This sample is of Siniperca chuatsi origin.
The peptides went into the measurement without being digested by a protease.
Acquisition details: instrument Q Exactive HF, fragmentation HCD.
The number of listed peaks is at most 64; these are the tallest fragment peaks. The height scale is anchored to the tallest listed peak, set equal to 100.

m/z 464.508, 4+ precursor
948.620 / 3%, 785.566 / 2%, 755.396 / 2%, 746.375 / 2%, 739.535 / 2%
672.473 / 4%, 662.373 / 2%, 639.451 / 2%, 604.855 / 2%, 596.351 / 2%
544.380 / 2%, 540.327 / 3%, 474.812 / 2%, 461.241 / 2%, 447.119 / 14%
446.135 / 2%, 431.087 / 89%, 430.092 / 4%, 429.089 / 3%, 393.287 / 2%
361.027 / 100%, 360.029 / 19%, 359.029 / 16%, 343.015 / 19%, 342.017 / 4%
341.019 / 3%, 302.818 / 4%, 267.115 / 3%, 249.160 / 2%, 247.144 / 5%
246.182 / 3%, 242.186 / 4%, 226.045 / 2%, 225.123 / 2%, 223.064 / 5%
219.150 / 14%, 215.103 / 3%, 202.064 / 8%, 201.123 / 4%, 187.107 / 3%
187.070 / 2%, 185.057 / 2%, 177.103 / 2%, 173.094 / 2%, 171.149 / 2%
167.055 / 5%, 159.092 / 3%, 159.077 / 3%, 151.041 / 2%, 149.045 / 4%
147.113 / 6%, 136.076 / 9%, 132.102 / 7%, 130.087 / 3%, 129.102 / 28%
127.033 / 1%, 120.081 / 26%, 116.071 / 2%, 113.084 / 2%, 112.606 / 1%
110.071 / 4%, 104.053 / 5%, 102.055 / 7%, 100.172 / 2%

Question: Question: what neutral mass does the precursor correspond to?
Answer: The neutral mass is 1854.003 Da, from (m/z − 1.00728) × 4.

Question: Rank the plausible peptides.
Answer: {"FVVDADEMYLKGKLVK": "firm, 99%"}

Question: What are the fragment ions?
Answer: y1 = 147.113, y2 = 246.182, y5 = 544.380, y6 = 672.473, y7 = 785.566, y7^2+ = 393.287, y8 = 948.620, y8^2+ = 474.812, y9^2+ = 540.327, y10^2+ = 604.855, y11^2+ = 662.373, y13^2+ = 755.396, b2 = 247.144, b4 = 461.241, y1-18 = 129.102, y1-17 = 130.087, y10-17^2+ = 596.351, a2 = 219.150, imm E = 102.055, imm M = 104.053, imm F = 120.081, imm Y = 136.076